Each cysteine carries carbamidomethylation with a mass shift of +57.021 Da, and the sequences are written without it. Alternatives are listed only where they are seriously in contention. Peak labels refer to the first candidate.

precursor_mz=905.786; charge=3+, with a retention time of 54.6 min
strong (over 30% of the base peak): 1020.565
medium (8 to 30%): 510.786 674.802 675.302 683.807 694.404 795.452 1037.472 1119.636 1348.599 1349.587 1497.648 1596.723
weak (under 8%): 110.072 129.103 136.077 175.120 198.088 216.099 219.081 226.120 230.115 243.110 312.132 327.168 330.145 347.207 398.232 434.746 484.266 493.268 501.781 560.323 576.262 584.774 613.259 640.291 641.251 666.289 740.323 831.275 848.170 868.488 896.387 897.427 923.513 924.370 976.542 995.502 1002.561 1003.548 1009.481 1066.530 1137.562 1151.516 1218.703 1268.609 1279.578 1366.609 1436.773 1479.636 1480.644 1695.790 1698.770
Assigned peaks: [(175.120, "y1 +R"), (347.207, "y3 +TA"), (484.266, "y4 +H"), (694.404, "y6 +PL"), (795.452, "y7 +T"), (398.232, "y7²⁺"), (923.513, "y8 +Q"), (1020.565, "y9 +P"), (510.786, "y9²⁺"), (1119.636, "y10 +V"), (560.323, "y10²⁺"), (1218.703, "y11 +V"), (1436.773, "y13 +SM"), (641.251, "b5"), (1037.472, "b8 +PWI"), (1151.516, "b9 +N"), (576.262, "b9²⁺"), (1279.578, "b10 +Q"), (640.291, "b10²⁺"), (1366.609, "b11 +S"), (683.807, "b11²⁺"), (1497.648, "b12 +M"), (1596.723, "b13 +V"), (1695.790, "b14 +V"), (1002.561, "y9-H2O"), (501.781, "y9-H2O²⁺"), (1348.599, "b11-H2O"), (1349.587, "b11-NH3"), (674.802, "b11-H2O²⁺"), (1479.636, "b12-H2O"), (740.323, "b12-H2O²⁺"), (613.259, "a5"), (1009.481, "a8"), (198.088, "internal QS-H2O"), (216.099, "internal QS"), (219.081, "internal SM"), (226.120, "internal PQ"), (230.115, "internal QT"), (243.110, "internal NQ"), (312.132, "internal NQS-H2O"), (327.168, "internal PQT"), (330.145, "internal NQS"), (110.072, "imm. H"), (675.302, "b11-H2O²⁺ isotope"), (1480.644, "b12-H2O isotope")]
Candidates, best first:
- [-17.0265]-QFMNHPWINQSMVVPQTPLHTAR	0.99
Modified residues: cyclisation to pyroglutamate on the N-terminus; Calculated mass: 2714.3210 Da; Bonds covered: 14 of 22; Neutral mass: 2714.336 Da; Residues the ladder does not order: Q1-H5, P6-I8, P18-L19, T21-A22

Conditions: The sample under study is from Homo sapiens. Peptide fragmentation: HCD.